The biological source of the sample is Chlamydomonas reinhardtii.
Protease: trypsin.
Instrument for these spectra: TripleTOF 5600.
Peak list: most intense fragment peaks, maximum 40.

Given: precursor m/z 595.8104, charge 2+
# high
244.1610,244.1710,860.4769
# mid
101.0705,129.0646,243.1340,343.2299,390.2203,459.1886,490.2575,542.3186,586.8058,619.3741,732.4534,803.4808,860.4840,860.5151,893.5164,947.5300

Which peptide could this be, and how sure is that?
GADSGALEFVPK (confidence 0.99)

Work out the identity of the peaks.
{"y2": 244.1610, "y3": 343.2299, "y7": 803.4808, "y8": 860.4840, "y9": 947.5300, "b2": 129.0646, "b6": 459.1886, "a2": 101.0705, "p-H2O++": 586.8058, "internal-LE": 243.1340}

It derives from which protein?
Plastocyanin, chloroplastic (PETE, P18068), residues 54 to 65.